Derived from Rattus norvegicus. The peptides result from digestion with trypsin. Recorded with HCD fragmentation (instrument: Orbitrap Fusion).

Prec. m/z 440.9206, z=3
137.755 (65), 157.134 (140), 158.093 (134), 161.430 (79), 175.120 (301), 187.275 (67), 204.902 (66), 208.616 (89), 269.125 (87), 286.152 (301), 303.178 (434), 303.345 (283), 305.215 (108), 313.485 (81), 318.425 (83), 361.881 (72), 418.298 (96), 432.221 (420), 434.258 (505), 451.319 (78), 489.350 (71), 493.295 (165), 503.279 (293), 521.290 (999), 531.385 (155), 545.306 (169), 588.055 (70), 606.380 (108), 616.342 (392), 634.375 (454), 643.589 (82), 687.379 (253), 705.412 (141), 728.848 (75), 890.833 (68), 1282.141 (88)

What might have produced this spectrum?
(tmtpro)-ESLAAIEQR
Assignment confidence: 0.99
Other possibilities: none found

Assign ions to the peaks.
ion	m/z
b2	521.290
b1	434.258
b3	634.375
y2	303.178
y3	432.221
y5	616.342
y2-NH3	286.152
y1	175.120
b2-H2O	503.279
y6	687.379
y4	545.306
a2	493.295
b4	705.412
y1-NH3	158.093
cleaved tag	305.215
a3	606.380

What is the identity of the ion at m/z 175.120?
The peak at m/z 175.120 is the ion y1, which here means the last residue (R), charge 1+.